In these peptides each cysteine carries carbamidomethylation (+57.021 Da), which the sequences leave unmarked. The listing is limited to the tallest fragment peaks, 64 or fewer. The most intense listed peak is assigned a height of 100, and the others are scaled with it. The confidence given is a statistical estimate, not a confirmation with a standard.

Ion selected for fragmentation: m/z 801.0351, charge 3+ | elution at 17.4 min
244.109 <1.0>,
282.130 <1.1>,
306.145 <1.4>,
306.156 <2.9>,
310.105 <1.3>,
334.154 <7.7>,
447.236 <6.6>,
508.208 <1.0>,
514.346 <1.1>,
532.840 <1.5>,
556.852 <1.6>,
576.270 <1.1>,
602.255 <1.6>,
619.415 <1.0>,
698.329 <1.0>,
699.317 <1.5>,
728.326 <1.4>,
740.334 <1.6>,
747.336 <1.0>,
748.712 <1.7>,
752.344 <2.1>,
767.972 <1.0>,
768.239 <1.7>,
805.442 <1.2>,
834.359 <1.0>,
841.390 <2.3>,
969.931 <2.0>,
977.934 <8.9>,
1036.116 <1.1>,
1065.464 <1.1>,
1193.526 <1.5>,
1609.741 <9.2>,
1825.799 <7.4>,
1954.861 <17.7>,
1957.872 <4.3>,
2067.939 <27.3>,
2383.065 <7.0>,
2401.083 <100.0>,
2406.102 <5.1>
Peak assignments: 740.334 [y6] | 841.390 [y7] | 728.326 [y12++] | 1609.741 [y14] | 1825.799 [y16] | 1954.861 [y17] | 977.934 [y17++] | 2067.939 [y18] | 334.154 [b2] | 447.236 [b3] | 699.317 [b12++] | 1065.464 [b9-H2O] | 306.156 [a2] | 2401.083 [precursor]
Rank 1: FWIESEGPHSNLYTYQGNMK [90%]
Calculated mass: 2400.0845 Da | Precursor mass error: -0.4 ppm | Intensity explained: 81% | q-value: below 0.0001 | Protein: Phospholipid-transporting ATPase DNF1 (DNF1, P32660) | Protein's organism: Saccharomyces cerevisiae | Order taken from the database: F1-W2, S5-E6, G7-P8, H9-L12, Y15-K20

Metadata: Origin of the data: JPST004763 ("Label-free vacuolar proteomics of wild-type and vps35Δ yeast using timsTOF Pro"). The biological material was derived from Saccharomyces cerevisiae. Conditions of this sample: strain: BY4741; material: isolated vacuoles; genotype: vps35 deletion; time: stationary phase. Protease for the digest: trypsin. Recorded on timsTOF Pro.